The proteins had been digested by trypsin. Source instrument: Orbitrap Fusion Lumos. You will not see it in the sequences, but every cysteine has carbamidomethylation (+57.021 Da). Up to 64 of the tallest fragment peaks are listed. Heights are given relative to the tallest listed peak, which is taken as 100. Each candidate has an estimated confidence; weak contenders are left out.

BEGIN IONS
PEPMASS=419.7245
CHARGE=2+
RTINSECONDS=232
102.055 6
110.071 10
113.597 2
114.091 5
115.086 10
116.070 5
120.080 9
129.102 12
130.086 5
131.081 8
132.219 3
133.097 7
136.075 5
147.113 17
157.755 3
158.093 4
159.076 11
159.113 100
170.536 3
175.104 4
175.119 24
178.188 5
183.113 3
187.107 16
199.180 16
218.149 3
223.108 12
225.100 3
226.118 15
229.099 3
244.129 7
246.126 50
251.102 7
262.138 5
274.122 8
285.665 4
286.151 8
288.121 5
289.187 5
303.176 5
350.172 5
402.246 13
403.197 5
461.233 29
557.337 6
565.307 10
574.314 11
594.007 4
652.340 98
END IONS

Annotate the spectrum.
imm. Y (136.075); y1-17 (158.093); a2 (159.113); y1 (175.119); b2 (187.107); SY-28 internal (223.108); SY internal (251.102); y2-17 (286.151); y2 (303.176); VSY internal (350.172); y3 (402.246); y4 (565.307); y5 (652.340)

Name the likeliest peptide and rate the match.
SVSYVQR
ID confidence: secure

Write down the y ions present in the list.
y1, y2, y3, y4 and y5.